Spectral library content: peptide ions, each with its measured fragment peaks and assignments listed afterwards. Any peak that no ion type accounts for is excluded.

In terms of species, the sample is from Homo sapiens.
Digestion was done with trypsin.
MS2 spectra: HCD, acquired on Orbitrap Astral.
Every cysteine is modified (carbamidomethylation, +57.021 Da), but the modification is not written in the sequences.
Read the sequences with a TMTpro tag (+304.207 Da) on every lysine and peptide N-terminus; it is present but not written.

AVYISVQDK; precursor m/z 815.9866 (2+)
```
	[136.075,8] "Y immonium"
	[305.215,27] "intact tag"
	[348.256,11] "a1"
	[376.251,100] "b1"
	[447.326,8] "a2"
	[451.323,52] "y1"
	[475.318,49] "b2"
	[548.336,6] "y2-H2O"
	[610.386,8] "a3"
	[638.381,27] "b3"
	[677.379,13] "y3-NH3"
	[694.409,7] "y3"
	[751.467,43] "b4"
	[838.494,35] "b5"
	[880.506,35] "y5"
	[993.594,12] "y6"
```
Probability: 99%

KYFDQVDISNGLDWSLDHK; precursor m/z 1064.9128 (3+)
```
	[120.080,58] "F immonium"
	[451.320,52] "y1"
	[524.330,37] "b3++"
	[581.840,42] "b4++"
	[582.338,50] "b4++ M+1"
	[588.380,100] "y2"
	[645.869,59] "b5++"
	[678.864,37] "y9-H2O++"
	[703.402,62] "y3"
	[737.516,34] "b1"
	[752.919,65] "b7++"
	[852.972,38] "b9++"
	[929.992,64] "b11-NH3++"
	[1145.603,40] "b14++"
	[1237.152,71] "b16-NH3++"
	[1575.823,59] "y11"
	[1617.917,57] "b8"
```
Probability: 99%

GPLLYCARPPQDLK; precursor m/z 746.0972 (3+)
```
	[136.074,37] "Y immonium"
	[305.213,69] "intact tag"
	[362.238,73] "b1"
	[451.319,100] "y1"
	[544.376,67] "a3"
	[564.403,74] "y2"
	[572.369,58] "b3"
	[685.459,23] "b4"
	[828.431,31] "b12-NH3++"
	[836.941,59] "b12++"
	[848.515,58] "b5"
	[1001.593,78] "y6"
	[1061.566,26] "b7-H2O"
	[1664.906,55] "y11"
```
Probability: 99%

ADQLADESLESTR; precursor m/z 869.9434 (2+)
```
	[175.119,20] "y1"
	[187.073,15] "int AD"
	[346.171,19] "y3-NH3"
	[348.256,38] "a1"
	[363.199,58] "y3"
	[376.255,29] "b1"
	[403.147,30] "int ADES"
	[475.221,15] "y4-NH3"
	[491.276,38] "b2"
	[619.341,15] "b3"
	[692.356,39] "y6"
	[732.423,17] "b4"
	[821.398,100] "y7"
	[861.431,17] "prec-NH3++"
	[1007.467,41] "y9"
	[1047.527,32] "b7"
	[1120.553,19] "y10"
	[1231.577,22] "y11-NH3"
	[1248.600,81] "y11"
	[1346.588,34] "y12-NH3"
	[1363.633,30] "y12"
```
Probability: 99%

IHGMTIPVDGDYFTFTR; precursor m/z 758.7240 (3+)
```
	[110.071,40] "H immonium"
	[175.119,29] "y1"
	[278.181,93] "b2++"
	[305.214,21] "intact tag"
	[306.693,97] "b3++"
	[312.155,15] "int PVD"
	[390.302,26] "a1"
	[412.185,14] "int YFT"
	[413.730,75] "b5-H2O++"
	[418.296,17] "b1"
	[423.233,26] "y3"
	[484.203,22] "int PVDGD"
	[715.423,28] "a4"
	[743.422,26] "b4"
	[834.411,100] "y6"
	[1006.463,38] "y8"
	[1121.488,76] "y9"
	[1317.622,51] "y11"
```
Probability: 99%